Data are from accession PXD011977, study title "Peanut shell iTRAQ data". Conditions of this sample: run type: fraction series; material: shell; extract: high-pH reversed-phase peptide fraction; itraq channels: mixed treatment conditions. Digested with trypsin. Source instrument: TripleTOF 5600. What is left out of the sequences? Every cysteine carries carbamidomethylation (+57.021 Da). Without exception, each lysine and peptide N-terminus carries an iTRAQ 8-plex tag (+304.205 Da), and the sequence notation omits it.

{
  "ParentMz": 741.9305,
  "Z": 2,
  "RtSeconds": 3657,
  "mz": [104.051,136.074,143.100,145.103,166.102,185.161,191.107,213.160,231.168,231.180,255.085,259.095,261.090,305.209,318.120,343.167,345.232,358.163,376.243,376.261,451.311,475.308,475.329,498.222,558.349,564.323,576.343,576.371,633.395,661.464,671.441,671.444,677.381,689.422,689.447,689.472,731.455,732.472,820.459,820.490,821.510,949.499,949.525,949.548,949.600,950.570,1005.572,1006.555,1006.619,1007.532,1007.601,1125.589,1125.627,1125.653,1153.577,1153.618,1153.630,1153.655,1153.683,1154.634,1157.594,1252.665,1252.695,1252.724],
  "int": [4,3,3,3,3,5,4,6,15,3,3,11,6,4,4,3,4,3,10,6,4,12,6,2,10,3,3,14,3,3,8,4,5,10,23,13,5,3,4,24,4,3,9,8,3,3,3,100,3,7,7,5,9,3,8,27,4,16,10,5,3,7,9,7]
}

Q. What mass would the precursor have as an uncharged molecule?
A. With 1.00728 as the proton mass, (m/z − 1.00728) × 2 = 1481.846 Da.

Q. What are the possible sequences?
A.
1) AVTIMEGFVLV | 0.99

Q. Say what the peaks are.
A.
m/z 104.051: Imm-M
m/z 213.160: y2-H2O
m/z 231.168: y2
m/z 261.090: int. ME
m/z 305.209: whole tag
m/z 376.243: b1
m/z 558.349: b3-H2O
m/z 576.371: b3
m/z 671.441: b4-H2O
m/z 689.447: b4
m/z 820.490: b5
m/z 949.525: b6
m/z 1006.555: b7
m/z 1125.627: a8
m/z 1153.618: b8
m/z 1252.695: b9

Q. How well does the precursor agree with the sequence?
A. Expected m/z 741.9308; deviation -0.4 ppm.

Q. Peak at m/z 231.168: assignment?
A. Peak at m/z 231.168, assigned y2: the last 2 residues (LV), charge 1+.

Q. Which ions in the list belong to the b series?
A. b1, b3, b4, b5, b6, b7, b8 and b9.